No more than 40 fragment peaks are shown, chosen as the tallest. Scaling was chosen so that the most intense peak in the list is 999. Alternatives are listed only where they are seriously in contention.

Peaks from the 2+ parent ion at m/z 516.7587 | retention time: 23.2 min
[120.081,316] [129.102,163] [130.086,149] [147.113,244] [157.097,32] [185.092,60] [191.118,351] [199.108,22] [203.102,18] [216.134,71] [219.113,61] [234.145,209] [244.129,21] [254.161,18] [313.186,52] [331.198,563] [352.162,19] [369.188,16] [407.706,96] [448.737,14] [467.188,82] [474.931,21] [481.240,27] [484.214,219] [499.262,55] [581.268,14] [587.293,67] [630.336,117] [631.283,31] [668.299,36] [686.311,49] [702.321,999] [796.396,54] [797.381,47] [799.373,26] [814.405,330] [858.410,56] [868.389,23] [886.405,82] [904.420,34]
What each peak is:
y1 +K: 147.113
y2 +S: 234.145
y3 +P: 331.198
y7: 814.405
y7++: 407.706
y8++ +F: 481.240
b2 +AF: 219.113
b5 +PRD: 587.293
b6 +D: 702.321
b7 +P: 799.373
b8 +S: 886.405
y1-H2O: 129.102
y1-NH3: 130.086
y2-H2O: 216.134
y3-H2O: 313.186
y7-H2O: 796.396
y7-NH3: 797.381
b8-H2O: 868.389
a2: 191.118
a8: 858.410
internal PS-CO: 157.097
internal PS: 185.092
internal PR: 254.161
internal PRD: 369.188
internal PRDD: 484.214
internal PRDDP: 581.268
internal PRDDPS: 668.299
F immonium: 120.081
Peptide call: AFPRDDPSK
ID confidence: high
Calculated monoisotopic mass: 1031.5036 Da; Precursor error: -0.7 ppm; Explained intensity: 90%; Cleavages seen: 6 of 8; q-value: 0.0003; Organism: Trichoplusia ni; Measured neutral mass: 1031.503 Da

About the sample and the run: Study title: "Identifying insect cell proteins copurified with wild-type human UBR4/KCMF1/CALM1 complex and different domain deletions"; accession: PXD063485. The sample material stems from Trichoplusia ni. Proteins were digested with trypsin. Instrument used: Orbitrap Exploris 480. Fragmentation used: HCD.